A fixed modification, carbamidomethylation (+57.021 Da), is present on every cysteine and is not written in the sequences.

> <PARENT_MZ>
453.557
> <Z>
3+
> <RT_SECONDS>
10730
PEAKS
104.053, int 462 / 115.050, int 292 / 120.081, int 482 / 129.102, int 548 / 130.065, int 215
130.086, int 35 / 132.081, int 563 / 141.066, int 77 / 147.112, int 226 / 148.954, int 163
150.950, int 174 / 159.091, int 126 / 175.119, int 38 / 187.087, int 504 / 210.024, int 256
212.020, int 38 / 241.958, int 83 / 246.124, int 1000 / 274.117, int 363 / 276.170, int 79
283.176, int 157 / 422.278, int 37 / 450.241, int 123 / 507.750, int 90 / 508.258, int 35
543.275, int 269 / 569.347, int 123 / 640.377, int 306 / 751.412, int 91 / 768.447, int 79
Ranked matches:
1. SWADMQAFFKK (0.99)
Molecular formula: C64H91N15O16S
Calculated monoisotopic mass: 1357.6489 Da
Source protein: Dienelactone hydrolase family protein (PP_1184, Q88NM3)
Stretches of unproven order: S1-W2, F9-K10
Identified fragments:
Imm-M	104.053
Imm-F	120.081
y1-H2O	129.102
y1-NH3	130.086
y1	147.112
Imm-W	159.091
a2	246.124
b2	274.117
FK internal	276.170
y3	422.278
y7^2	450.241
y8^2	507.750
y9^2	543.275
y4	569.347
y5	640.377
y6-NH3	751.412
y6	768.447

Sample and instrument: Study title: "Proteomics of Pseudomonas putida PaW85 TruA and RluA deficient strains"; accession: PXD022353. The sample derives from Pseudomonas putida KT2440. Experimental condition: strain: PaW85 (KT2440 isogenic); material: whole cells; genotype: truA deletion; medium: M9 glucose + casamino acids; time: mid-log phase. Proteolytic enzyme: trypsin. The peptides were measured on LTQ Orbitrap XL.